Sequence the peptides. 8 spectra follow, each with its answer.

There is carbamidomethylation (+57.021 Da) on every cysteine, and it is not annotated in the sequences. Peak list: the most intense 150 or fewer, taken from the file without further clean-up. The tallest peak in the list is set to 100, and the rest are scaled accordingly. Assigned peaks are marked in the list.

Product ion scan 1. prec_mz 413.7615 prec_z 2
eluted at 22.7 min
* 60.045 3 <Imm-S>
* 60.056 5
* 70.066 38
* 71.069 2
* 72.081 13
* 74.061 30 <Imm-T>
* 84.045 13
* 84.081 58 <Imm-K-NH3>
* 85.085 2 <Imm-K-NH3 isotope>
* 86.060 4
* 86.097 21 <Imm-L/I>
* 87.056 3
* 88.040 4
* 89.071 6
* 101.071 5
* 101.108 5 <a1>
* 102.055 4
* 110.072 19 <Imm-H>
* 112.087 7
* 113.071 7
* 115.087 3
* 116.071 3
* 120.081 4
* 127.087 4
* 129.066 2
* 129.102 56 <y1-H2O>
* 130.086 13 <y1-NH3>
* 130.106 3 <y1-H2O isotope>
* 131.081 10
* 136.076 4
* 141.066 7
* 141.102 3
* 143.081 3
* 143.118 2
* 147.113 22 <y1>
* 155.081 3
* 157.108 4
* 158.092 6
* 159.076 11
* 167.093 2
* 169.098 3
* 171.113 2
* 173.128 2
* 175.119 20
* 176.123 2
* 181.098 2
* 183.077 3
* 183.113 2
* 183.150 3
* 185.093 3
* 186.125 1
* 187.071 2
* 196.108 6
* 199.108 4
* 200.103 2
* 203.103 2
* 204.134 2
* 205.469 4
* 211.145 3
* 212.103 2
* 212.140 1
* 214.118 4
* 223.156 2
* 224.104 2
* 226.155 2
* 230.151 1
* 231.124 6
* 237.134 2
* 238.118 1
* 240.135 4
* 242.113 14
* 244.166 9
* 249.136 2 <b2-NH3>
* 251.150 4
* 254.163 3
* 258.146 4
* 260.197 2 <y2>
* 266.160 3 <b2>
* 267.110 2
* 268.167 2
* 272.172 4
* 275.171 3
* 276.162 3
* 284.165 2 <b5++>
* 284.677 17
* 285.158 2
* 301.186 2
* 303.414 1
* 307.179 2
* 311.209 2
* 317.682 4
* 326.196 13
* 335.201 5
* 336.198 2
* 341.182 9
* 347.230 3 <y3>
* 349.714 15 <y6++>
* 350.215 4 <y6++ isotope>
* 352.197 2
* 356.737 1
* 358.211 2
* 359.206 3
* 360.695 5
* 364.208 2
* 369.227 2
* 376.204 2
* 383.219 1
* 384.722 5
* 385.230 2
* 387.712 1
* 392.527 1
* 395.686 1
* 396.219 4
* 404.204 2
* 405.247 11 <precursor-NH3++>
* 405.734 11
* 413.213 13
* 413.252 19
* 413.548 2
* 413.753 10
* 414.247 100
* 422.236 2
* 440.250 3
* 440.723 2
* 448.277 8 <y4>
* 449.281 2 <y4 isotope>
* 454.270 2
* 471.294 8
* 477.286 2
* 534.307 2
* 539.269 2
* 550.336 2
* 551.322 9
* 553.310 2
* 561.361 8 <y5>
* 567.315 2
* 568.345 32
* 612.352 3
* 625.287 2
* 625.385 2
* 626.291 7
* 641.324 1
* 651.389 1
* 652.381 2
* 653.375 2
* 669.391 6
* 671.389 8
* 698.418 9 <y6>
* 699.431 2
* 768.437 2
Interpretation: KHITSLK (99%)
Calculated monoisotopic mass: 825.5072 Da
Matched intensity: 31%
Bond coverage: 6 of 6
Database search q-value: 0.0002
Order taken from the database: none

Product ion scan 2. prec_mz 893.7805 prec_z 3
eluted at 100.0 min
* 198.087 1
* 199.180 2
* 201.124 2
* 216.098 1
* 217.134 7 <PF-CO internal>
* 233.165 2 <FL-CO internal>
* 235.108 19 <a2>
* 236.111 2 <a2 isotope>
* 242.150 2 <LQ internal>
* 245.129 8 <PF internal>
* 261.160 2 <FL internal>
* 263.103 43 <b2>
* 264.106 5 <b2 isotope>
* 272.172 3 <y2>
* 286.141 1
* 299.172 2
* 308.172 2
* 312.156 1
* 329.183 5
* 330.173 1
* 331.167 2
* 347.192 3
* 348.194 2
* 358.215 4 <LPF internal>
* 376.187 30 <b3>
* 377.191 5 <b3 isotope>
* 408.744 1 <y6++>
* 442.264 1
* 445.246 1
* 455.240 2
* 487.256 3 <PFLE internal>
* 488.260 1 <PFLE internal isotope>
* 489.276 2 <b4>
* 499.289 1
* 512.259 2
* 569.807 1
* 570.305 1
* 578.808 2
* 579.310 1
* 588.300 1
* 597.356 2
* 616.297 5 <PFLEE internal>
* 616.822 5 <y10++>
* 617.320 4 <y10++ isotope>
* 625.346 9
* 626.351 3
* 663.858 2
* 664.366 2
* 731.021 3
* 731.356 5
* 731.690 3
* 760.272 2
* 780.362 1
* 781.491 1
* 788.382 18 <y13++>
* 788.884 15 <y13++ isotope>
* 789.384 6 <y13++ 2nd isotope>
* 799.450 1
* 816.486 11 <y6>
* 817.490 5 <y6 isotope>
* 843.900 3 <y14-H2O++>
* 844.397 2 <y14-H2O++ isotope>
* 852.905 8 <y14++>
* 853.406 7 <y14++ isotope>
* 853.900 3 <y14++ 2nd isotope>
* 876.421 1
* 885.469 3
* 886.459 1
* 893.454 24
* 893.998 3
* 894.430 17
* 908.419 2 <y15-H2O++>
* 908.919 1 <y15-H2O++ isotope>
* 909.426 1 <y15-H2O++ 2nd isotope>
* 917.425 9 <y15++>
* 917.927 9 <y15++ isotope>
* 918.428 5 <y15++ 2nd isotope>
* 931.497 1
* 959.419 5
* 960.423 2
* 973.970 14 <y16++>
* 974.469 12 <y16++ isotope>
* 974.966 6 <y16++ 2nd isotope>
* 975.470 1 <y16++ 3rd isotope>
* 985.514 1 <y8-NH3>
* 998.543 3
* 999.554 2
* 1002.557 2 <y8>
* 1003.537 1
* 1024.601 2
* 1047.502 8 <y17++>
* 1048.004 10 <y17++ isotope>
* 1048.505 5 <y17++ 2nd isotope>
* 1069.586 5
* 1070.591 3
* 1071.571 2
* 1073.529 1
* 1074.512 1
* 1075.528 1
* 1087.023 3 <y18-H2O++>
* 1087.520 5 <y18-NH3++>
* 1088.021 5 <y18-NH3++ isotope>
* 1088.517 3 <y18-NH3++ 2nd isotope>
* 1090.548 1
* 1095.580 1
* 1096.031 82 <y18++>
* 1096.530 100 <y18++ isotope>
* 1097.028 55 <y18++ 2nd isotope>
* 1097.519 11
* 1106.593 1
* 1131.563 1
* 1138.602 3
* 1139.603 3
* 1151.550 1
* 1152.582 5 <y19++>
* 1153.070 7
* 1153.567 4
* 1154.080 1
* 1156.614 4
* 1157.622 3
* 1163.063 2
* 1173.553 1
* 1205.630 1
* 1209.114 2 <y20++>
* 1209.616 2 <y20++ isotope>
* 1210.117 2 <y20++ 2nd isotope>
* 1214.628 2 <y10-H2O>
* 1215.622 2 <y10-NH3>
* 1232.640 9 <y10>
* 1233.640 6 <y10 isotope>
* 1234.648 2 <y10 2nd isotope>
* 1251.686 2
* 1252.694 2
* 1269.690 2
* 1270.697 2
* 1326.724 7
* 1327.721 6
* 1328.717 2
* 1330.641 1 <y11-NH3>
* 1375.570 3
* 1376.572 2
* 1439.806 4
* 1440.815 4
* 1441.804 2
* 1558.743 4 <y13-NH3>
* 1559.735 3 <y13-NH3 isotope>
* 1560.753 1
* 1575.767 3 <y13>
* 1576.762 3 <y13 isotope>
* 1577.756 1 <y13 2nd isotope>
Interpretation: DFLLPFLEEPMDTEADLQFRPR (99%)
Calculated monoisotopic mass: 2678.3050 Da
Matched intensity: 72%
Bond coverage: 12 of 21
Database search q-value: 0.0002
Order taken from the database: D1-F2, P10-D12, T13-E14, A15-D16, L17-R20, P21-R22

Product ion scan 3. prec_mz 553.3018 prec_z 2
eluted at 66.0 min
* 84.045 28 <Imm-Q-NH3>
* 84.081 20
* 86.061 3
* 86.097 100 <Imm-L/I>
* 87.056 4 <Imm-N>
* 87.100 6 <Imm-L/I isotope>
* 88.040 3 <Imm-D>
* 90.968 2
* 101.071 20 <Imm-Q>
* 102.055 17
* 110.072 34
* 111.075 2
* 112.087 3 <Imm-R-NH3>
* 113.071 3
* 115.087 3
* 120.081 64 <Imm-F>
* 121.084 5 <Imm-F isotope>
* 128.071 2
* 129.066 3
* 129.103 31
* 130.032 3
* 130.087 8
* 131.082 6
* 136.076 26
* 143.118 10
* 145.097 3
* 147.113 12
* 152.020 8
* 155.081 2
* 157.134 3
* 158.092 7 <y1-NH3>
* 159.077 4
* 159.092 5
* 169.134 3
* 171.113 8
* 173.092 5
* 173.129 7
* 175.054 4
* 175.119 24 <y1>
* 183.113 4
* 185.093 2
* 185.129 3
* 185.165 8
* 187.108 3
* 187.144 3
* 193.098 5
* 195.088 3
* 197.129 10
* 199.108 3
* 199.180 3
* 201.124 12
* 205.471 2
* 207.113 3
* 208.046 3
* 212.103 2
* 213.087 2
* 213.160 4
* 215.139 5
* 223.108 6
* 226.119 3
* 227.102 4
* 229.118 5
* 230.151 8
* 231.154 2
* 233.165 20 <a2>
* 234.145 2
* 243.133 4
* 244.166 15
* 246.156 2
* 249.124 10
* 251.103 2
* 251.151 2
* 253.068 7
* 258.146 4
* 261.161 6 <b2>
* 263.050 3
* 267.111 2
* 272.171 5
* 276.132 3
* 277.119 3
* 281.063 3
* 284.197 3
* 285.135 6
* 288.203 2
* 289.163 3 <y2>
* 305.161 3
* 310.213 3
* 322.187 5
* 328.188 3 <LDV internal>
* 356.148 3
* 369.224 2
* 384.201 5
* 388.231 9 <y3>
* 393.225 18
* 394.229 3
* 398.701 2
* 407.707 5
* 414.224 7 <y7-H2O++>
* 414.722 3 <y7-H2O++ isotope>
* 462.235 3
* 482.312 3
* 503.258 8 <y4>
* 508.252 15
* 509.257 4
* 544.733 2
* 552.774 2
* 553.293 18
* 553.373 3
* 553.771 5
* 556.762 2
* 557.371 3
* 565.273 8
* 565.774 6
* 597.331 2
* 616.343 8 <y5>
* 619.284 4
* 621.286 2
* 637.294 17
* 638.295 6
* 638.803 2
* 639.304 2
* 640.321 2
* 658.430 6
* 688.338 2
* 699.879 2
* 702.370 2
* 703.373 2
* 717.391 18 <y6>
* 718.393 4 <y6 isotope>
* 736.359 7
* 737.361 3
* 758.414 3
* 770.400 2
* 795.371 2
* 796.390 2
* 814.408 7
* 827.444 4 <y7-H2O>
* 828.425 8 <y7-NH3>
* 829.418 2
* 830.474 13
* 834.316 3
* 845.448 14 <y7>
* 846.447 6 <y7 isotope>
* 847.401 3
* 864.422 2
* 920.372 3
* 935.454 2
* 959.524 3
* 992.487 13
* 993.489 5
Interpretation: LFQTLDVNR (99%)
Calculated monoisotopic mass: 1104.5928 Da
Matched intensity: 36%
Bond coverage: 7 of 8
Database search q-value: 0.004
Order taken from the database: L1-F2

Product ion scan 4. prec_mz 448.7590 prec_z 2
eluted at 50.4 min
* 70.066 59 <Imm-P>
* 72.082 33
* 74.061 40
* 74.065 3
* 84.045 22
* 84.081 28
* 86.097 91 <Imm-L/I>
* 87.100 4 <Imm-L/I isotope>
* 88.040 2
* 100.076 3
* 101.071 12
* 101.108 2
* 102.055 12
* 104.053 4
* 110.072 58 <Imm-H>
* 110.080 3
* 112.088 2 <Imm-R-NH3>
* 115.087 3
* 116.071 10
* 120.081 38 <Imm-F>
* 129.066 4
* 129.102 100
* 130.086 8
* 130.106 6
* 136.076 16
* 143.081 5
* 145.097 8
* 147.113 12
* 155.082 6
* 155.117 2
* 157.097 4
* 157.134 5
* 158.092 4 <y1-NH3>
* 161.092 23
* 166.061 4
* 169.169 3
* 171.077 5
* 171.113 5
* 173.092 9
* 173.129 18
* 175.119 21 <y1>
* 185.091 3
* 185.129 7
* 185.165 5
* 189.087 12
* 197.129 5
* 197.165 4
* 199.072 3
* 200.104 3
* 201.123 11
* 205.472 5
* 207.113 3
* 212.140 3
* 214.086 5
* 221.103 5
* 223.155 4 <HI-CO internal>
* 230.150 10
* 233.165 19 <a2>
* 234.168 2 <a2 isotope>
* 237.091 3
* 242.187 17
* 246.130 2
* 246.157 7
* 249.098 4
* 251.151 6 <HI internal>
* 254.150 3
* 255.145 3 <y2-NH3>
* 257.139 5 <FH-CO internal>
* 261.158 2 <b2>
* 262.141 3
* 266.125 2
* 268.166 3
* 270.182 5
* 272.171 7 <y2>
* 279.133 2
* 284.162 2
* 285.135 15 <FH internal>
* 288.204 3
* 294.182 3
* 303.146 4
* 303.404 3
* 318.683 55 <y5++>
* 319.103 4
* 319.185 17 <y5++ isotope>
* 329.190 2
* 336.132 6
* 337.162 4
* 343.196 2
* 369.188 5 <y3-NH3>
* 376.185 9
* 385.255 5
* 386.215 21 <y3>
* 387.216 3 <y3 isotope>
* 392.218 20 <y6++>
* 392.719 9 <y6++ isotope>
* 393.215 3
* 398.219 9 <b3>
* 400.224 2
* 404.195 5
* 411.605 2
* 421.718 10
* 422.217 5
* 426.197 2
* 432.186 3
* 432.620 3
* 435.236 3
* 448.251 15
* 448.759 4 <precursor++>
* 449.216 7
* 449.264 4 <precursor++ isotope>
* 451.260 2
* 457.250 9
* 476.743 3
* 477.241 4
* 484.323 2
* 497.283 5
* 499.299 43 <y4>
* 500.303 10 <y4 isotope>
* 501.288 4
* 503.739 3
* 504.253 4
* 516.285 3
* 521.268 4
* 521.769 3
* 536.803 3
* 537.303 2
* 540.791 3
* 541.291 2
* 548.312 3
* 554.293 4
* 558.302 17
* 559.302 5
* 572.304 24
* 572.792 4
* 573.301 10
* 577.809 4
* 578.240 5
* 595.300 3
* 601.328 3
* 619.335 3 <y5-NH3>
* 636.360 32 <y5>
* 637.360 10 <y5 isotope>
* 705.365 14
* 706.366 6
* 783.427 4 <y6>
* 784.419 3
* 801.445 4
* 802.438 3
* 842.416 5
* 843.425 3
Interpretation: IFHINPR (99%)
Calculated monoisotopic mass: 895.5028 Da
Matched intensity: 41%
Bond coverage: 6 of 6
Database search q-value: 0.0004
Order taken from the database: none

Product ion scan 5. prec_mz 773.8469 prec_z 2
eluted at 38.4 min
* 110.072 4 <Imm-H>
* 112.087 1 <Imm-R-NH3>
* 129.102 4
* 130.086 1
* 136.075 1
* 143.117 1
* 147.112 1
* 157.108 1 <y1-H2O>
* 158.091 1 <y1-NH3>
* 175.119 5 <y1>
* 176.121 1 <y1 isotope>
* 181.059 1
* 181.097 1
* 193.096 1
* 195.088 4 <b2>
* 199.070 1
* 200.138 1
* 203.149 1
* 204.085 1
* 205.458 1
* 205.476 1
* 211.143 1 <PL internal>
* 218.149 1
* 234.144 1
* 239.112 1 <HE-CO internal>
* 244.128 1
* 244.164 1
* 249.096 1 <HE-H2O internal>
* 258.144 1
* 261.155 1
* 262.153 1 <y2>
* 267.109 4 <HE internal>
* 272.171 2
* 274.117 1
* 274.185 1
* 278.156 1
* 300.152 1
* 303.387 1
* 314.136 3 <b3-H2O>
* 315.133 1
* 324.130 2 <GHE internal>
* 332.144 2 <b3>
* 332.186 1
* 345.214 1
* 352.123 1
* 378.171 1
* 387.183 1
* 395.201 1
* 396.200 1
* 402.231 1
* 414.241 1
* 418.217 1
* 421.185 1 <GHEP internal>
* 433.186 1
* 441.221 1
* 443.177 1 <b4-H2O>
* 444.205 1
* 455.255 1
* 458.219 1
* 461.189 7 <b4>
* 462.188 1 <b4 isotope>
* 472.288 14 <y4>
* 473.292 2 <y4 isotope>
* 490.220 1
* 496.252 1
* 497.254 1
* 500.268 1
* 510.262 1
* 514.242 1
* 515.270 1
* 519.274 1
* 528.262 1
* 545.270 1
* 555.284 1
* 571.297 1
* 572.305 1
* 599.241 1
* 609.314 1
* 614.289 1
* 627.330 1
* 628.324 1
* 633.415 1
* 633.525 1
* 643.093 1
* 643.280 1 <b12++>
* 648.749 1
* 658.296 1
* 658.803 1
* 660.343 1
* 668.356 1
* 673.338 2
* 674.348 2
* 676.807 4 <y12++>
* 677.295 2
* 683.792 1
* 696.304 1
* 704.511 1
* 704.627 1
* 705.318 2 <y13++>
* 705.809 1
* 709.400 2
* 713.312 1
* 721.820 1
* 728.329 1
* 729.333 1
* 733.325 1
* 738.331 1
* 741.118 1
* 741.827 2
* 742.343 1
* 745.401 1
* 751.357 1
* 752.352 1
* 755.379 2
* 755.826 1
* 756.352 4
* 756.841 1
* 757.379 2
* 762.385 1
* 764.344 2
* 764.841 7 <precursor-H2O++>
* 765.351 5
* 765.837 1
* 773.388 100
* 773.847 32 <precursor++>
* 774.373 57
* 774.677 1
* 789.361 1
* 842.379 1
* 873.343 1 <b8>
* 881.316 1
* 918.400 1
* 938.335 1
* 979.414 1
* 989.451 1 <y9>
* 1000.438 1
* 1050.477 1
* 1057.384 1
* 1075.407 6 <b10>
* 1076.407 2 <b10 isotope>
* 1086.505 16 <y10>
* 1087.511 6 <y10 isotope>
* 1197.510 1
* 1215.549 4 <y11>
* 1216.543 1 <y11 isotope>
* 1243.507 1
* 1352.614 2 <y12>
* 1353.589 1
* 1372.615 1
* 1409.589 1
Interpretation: HGHEPAEDSDPLSR (99%)
Calculated monoisotopic mass: 1545.6808 Da
Matched intensity: 35%
Bond coverage: 9 of 13
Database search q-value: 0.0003
Order taken from the database: A6-D8, S9-D10, P11-L12

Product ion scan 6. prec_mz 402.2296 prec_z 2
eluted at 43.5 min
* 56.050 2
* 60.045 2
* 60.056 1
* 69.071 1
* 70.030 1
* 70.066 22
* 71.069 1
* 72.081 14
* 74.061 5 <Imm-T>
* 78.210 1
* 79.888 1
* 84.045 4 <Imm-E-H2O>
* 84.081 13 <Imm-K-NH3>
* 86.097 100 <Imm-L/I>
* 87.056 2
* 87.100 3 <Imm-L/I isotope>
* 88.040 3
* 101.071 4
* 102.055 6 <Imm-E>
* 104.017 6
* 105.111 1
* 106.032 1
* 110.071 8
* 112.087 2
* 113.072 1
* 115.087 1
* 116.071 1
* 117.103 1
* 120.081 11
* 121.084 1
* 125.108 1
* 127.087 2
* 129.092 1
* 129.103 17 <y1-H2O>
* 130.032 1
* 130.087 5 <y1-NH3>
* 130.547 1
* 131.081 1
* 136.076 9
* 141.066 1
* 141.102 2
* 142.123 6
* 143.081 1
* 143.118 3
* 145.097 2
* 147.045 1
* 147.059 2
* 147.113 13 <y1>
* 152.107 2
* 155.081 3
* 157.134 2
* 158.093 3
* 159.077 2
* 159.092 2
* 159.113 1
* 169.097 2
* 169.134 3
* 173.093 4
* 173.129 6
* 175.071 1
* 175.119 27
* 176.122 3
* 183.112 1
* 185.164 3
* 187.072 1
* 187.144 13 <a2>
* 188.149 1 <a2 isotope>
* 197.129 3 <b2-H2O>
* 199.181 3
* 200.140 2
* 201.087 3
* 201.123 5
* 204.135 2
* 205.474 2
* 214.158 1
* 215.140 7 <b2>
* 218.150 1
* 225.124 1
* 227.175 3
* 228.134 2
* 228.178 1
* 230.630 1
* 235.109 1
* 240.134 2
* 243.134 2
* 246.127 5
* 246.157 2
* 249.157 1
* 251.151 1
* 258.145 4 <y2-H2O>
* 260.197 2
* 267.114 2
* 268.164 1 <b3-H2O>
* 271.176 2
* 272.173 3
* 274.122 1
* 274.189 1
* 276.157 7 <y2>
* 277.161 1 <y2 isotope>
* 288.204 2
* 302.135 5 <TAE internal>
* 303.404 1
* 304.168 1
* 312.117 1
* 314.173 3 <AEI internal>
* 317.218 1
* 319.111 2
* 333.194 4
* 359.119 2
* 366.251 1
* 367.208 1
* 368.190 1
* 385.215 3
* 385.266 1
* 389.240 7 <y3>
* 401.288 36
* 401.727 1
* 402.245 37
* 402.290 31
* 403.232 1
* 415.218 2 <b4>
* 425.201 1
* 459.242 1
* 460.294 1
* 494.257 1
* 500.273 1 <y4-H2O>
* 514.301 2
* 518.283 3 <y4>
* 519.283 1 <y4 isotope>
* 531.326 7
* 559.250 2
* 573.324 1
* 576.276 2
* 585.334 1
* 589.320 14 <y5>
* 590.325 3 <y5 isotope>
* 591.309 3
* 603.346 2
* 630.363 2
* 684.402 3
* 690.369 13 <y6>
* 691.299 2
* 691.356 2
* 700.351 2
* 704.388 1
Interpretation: LTAEIEK (98%)
Calculated monoisotopic mass: 802.4436 Da
Matched intensity: 39%
Bond coverage: 6 of 6
Order taken from the database: none

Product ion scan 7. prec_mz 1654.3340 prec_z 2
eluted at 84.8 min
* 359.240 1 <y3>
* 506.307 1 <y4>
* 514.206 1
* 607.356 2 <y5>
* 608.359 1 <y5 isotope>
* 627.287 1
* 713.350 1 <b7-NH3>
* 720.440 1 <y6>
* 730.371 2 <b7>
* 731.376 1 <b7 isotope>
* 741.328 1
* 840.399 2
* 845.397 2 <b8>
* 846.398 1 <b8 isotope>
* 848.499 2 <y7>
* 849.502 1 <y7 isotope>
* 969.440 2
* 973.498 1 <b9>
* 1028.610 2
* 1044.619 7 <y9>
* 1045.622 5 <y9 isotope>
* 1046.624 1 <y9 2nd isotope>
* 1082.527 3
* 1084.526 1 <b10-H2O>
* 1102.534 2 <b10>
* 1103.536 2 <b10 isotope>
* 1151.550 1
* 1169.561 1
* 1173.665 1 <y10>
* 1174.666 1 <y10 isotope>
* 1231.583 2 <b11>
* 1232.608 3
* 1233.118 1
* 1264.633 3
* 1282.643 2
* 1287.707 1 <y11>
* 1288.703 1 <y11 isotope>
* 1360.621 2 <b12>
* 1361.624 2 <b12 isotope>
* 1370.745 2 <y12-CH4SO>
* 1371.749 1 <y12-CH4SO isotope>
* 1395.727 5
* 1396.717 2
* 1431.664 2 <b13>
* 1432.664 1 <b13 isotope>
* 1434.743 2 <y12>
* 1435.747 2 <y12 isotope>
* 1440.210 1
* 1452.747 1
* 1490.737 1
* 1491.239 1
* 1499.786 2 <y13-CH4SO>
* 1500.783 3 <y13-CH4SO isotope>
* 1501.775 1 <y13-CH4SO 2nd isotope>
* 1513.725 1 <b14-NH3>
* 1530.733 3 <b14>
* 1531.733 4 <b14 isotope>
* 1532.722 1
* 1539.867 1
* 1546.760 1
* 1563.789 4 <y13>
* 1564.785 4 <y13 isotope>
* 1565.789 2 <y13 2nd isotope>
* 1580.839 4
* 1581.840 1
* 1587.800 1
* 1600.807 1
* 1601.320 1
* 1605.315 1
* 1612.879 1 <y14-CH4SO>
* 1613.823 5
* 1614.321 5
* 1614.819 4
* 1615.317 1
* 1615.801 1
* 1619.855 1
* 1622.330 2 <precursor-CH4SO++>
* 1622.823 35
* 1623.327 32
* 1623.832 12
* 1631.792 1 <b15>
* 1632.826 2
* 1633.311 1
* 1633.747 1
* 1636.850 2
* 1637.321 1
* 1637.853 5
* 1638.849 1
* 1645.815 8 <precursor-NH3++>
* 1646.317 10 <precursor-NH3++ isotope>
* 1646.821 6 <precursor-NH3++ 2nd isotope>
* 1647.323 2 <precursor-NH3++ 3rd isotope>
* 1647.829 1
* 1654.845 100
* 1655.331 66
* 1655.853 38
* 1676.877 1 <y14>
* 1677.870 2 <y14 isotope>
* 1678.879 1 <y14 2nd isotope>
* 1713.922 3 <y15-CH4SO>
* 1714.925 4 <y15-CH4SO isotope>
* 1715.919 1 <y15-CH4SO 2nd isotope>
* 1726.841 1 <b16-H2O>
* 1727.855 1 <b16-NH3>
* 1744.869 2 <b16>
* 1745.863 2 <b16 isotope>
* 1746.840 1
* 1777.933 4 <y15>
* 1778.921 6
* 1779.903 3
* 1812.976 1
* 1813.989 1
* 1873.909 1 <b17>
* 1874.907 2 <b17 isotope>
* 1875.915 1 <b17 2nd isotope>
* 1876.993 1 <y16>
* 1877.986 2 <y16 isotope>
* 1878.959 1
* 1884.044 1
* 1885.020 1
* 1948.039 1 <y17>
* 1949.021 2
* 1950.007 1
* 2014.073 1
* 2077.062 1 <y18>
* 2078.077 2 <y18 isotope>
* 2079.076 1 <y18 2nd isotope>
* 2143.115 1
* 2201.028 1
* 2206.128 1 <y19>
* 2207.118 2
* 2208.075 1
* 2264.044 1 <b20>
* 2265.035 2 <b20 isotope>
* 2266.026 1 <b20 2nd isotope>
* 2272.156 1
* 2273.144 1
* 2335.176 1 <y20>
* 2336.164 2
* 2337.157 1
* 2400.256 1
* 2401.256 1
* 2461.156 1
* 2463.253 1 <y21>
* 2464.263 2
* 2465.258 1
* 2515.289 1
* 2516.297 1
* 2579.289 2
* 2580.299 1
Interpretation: LSQTSNVDKEEEAVTIEM[Oxidation]NEPVQLTFALR (99%)
Calculated monoisotopic mass: 3306.6290 Da
Matched intensity: 27%
Bond coverage: 19 of 28
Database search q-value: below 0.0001
Order taken from the database: L1-V7, P21-V22, A27-R29

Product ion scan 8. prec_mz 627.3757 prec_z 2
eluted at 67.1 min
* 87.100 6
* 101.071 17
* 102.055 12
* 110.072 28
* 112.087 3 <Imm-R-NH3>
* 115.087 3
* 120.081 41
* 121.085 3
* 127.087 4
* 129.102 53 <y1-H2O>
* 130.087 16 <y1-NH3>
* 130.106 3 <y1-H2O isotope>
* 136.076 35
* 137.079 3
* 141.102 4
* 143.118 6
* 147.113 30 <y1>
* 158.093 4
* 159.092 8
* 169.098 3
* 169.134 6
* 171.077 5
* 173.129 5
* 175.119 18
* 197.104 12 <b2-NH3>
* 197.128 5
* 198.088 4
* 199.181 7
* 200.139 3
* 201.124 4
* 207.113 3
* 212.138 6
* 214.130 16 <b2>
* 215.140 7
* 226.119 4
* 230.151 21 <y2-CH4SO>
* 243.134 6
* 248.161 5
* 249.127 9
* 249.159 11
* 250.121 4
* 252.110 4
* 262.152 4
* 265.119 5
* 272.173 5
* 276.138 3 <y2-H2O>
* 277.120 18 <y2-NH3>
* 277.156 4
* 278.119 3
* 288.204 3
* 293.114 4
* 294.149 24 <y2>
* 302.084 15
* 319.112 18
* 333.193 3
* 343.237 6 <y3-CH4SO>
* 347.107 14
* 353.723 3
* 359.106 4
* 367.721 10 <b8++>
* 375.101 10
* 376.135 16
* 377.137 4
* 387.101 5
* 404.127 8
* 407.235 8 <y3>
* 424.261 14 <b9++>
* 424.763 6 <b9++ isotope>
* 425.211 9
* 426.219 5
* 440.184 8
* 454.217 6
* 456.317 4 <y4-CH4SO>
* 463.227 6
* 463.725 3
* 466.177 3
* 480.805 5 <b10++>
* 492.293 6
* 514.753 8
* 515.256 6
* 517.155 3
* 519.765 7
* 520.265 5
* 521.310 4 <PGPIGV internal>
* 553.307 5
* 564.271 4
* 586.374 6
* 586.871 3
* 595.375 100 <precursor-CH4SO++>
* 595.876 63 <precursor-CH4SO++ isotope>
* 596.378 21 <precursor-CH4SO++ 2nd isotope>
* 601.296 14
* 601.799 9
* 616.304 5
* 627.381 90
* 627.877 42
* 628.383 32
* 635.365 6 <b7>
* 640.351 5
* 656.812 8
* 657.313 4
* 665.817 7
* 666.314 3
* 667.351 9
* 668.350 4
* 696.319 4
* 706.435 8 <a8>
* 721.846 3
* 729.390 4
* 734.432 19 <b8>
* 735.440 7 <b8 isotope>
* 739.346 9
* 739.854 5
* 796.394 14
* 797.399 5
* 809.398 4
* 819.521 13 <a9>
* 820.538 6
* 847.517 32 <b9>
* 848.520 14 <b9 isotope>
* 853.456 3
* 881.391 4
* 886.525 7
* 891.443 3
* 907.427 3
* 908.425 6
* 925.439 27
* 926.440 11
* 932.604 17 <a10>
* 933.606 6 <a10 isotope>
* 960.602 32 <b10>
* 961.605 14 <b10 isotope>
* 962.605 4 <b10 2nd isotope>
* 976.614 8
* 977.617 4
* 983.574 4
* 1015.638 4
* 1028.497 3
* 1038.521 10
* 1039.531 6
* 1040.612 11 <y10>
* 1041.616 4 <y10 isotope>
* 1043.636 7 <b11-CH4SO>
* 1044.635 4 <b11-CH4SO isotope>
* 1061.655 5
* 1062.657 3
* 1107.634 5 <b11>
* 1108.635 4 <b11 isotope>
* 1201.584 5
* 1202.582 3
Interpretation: GRPGPIGVLLM[Oxidation]K (99%)
Calculated monoisotopic mass: 1252.7326 Da
Matched intensity: 41%
Bond coverage: 6 of 11
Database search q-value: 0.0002
Order taken from the database: G1-R2, P3-G7

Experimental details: The sample was sourced from Homo sapiens. The study examines how H3.3K27M oncohistones drive CREB5/ID1 expression to sustain stem-like states in diffuse intrinsic pontine glioma (DIPG) cells, and how CREB5 works with the chromatin remodeler BRG1. This dataset is an anti-Flag immunoprecipitation mass spectrometry experiment in DIPG cells, comparing a Flag-tagged bait with an empty vector control. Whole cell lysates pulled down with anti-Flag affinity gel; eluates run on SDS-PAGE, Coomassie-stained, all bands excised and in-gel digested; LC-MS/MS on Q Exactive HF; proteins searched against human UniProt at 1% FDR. Protease: trypsin. MS/MS on Q Exactive HF, fragmentation by HCD.